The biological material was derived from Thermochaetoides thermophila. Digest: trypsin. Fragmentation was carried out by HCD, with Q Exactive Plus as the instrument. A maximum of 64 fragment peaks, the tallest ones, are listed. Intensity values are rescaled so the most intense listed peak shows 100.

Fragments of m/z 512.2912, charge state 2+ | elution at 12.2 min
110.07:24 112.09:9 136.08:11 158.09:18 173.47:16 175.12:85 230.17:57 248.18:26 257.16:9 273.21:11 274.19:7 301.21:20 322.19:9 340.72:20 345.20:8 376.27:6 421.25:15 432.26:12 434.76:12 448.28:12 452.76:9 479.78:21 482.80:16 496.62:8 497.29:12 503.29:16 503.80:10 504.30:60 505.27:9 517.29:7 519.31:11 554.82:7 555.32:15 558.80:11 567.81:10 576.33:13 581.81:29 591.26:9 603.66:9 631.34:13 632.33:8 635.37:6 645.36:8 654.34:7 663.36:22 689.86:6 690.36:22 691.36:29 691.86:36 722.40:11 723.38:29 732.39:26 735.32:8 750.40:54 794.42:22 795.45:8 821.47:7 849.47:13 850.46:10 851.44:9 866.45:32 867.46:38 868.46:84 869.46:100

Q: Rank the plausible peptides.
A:
1. [TMT6plex]-AFAGSSVR | 0.99

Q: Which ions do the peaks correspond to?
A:
112.09	Imm-R-NH3
158.09	y1-NH3
175.12	y1
230.17	cleaved tag
257.16	y2-NH3
273.21	a1
274.19	y2
301.21	b1
448.28	b2
503.29	prec-H2O^2
505.27	y5
519.31	b3
576.33	b4
635.37	a5
645.36	b5-H2O
663.36	b5
722.40	a6
723.38	y7
732.39	b6-H2O
750.40	b6
821.47	a7
849.47	b7